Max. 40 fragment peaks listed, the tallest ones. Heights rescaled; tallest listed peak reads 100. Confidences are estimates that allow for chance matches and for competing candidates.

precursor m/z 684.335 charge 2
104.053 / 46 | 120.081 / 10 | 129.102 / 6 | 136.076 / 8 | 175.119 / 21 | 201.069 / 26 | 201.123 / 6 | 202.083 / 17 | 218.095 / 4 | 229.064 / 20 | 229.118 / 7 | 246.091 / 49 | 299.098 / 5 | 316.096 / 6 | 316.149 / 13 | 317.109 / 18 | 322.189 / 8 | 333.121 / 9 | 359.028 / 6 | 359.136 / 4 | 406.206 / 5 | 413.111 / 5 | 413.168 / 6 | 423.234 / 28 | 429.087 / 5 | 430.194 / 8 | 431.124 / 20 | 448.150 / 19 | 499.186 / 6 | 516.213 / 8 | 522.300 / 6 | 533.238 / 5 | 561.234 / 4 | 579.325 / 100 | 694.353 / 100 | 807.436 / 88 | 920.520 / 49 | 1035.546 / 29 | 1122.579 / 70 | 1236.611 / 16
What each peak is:
y1 +R 175.119
y2 +F 322.189
y3 +T 423.234
y4 +V 522.300
y5 +G 579.325
y6 +D 694.353
y7 +L 807.436
y8 +L 920.520
y9 +D 1035.546
y10 +S 1122.579
y11 +N 1236.611
b2 +MN 246.091
b3 +S 333.121
b4 +D 448.150
b5 +L 561.234
y3-17 406.206
b2-17 229.064
b3-17 316.096
b4-17 431.124
a2 218.095
a5 533.238
int VT 201.123
int NS 202.083
int DL 229.118
int NSD-18 299.098
int SDL 316.149
int NSD 317.109
int NSDL 430.194
Imm-M 104.053
Imm-F 120.081
Rank 1: MNSDLLDGVTFR, probability 99%
Mods: none; Calculated monoisotopic mass: 1366.6551 Da; Share of listed intensity explained: 91%; Observed mass: 1366.655 Da; Order taken from the database: none

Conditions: In terms of species, the sample is from Verticillium dahliae JR2. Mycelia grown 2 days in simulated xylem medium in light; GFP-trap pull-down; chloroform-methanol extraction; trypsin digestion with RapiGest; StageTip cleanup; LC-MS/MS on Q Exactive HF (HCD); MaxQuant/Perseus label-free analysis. Sample conditions: strain: JR2; material: mycelium; medium: simulated xylem medium; time: 2 days; extract: GFP pull-down eluate. Protease for the digest: trypsin. The peptides were measured on Q Exactive HF. Processing: isotope clusters collapsed and converted to charge 1; other peaks left as measured.